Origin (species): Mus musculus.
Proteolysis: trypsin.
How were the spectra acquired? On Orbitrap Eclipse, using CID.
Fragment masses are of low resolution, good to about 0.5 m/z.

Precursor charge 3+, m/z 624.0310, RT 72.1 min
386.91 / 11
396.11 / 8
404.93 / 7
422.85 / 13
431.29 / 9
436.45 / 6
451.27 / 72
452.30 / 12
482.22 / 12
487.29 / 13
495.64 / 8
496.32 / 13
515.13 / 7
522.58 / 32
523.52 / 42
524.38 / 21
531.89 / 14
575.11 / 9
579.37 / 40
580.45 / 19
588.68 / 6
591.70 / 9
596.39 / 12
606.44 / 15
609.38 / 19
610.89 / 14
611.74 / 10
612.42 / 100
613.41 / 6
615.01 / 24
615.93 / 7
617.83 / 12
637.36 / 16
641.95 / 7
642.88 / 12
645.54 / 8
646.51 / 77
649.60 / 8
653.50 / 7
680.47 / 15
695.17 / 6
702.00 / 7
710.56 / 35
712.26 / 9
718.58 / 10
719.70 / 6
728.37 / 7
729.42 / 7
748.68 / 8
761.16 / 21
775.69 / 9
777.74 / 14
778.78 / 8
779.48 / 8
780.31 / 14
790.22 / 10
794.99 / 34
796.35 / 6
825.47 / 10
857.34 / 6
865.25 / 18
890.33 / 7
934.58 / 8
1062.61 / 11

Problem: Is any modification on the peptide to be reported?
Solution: Yes. Modification list: a TMTpro tag on the N-terminus and a TMTpro tag on K11.

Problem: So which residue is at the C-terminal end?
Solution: It is lysine (K).

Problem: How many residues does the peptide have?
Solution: It has 11 residues.

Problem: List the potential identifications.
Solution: {"[+304.2071]-ELETLTAQTQK[+304.2071]": "99%"}

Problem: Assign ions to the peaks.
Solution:
m/z 646.51: b9²⁺
m/z 451.27: y1
m/z 579.37: y2
m/z 710.56: b10²⁺
m/z 580.45: y2 13C
m/z 680.47: y3
m/z 531.89: b7²⁺
m/z 496.32: b6²⁺
m/z 452.30: y1 13C
m/z 1062.61: b7
m/z 890.33: b5
m/z 404.93: y4²⁺

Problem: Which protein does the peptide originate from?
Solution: C-type lectin domain family 4 member F (Clec4f, P70194), residues 280 to 290.

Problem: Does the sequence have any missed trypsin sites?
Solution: None present.

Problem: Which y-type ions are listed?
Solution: y1, y2, y3 and y4.

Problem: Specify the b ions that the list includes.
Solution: b5, b6, b7, b9 and b10.